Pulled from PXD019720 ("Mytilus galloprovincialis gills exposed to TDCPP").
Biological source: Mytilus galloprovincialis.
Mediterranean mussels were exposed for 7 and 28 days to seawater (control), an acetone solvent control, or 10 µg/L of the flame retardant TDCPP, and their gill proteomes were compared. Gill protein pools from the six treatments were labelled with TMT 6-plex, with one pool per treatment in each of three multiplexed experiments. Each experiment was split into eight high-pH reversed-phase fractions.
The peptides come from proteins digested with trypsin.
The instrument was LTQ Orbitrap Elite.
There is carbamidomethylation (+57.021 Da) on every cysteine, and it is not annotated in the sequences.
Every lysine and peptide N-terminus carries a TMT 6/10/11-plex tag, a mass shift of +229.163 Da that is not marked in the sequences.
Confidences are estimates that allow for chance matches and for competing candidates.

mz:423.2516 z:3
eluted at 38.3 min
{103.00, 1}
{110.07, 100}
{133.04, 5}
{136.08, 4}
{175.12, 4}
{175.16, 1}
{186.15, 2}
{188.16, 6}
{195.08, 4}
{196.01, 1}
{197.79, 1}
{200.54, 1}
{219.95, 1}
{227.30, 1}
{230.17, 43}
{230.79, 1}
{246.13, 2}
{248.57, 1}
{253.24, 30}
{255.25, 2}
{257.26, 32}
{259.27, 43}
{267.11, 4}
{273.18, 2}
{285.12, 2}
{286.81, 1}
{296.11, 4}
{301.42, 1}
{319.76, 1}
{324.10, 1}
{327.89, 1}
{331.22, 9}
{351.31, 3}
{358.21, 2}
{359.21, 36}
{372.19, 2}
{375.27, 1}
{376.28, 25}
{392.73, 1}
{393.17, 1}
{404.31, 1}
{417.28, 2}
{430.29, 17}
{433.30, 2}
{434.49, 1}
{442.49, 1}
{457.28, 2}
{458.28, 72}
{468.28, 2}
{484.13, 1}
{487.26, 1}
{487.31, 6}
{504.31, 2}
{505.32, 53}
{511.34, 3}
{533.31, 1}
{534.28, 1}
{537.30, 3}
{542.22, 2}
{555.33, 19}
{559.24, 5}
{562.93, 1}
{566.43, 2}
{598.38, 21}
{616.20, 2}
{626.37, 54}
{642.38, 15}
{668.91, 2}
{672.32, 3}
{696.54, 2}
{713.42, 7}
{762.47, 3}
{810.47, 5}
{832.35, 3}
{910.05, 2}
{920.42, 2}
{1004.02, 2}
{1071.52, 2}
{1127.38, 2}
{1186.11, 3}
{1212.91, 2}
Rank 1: EVPAHEK
Confidence in the match: 99%
Not ruled out: none close
Modified residues: only the fixed ones
Formula: C51[13C]8H96N12[15N]2O16
Matched intensity: 67%
Protein match: Coatomer subunit beta (MGAL_10B014351, A0A8B6F1F4)
Neutral mass: 1266.733 Da
Stretches of unproven order: none
Peak assignments: {"y1": 376.28, "y2": 505.32, "y3": 642.38, "y4": 713.42, "y5": 810.47, "b1": 359.21, "b2": 458.28, "b3": 555.33, "b4": 626.37, "y2-H2O": 487.31, "a1": 331.22, "a2": 430.29, "a4": 598.38, "HE internal": 267.11, "imm(H)": 110.07, "whole tag": 230.17}